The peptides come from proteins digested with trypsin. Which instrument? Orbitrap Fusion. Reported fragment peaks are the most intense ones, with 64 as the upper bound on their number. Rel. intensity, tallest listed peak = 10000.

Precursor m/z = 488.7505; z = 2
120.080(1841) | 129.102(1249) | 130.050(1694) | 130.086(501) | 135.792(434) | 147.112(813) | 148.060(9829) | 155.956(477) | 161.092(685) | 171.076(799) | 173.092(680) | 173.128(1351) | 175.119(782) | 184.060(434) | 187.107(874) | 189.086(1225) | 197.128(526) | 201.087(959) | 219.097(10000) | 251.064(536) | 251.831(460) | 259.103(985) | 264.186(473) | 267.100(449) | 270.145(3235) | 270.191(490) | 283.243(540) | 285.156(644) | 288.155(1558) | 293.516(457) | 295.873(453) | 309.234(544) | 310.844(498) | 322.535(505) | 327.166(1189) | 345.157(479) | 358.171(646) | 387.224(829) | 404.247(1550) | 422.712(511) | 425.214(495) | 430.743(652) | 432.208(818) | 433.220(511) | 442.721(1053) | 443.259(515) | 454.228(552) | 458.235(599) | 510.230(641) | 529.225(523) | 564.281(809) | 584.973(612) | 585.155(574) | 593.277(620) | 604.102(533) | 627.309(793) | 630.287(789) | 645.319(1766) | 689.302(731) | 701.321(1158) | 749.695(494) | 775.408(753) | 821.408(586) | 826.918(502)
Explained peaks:
* 130.050 = y1-18
* 148.060 = y1
* 161.092 = a2
* 171.076 = b2-18
* 187.107 = int(SV)
* 189.086 = b2
* 201.087 = y2-18
* 219.097 = y2
* 259.103 = int(SNG)
* 270.145 = b3-18
* 285.156 = int(NGI)
* 288.155 = b3
* 358.171 = int(VSNG)
* 387.224 = b4
* 627.309 = b7-18
* 645.319 = b7
Proposed peptide: TSVVSNGIAE
Estimated confidence: 99%
Competing matches: none found
Molecular formula: C40H69N11O17
Mass error: -0.9 ppm
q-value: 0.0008
Neutral mass: 975.486 Da
Residues whose order the peaks leave open: T1-S2, S5-G7